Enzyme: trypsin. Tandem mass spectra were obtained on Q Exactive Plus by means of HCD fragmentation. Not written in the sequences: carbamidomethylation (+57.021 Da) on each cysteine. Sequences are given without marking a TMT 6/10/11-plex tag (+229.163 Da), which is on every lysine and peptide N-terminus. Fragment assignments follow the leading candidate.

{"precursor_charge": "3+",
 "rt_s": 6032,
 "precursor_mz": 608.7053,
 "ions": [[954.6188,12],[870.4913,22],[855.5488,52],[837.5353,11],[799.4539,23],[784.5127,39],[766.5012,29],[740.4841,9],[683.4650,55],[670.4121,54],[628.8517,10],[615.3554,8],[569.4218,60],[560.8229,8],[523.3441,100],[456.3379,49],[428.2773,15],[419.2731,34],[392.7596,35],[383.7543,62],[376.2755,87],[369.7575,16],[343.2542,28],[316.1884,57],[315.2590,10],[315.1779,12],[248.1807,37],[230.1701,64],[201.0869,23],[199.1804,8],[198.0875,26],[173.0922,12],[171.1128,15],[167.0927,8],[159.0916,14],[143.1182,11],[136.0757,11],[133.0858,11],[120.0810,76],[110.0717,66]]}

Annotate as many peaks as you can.
ion	m/z
y1 +K	376.2755
y2 +F	523.3441
y3 +F	670.4121
y4 +E	799.4539
y5 +A	870.4913
b1 +I	343.2542
b2 +I	456.3379
b3 +L	569.4218
b4 +N	683.4650
b5 +T	784.5127
b6 +A	855.5488
b7 +V	954.6188
b5-H2O	766.5012
b6-H2O	837.5353
a1	315.2590
internal-AV-CO	143.1182
internal-AV	171.1128
internal-TA	173.0922
internal-AE	201.0869
Imm-F	120.0810
intact tag	230.1701

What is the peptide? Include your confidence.
IILNTAVAEFFK, probability 99%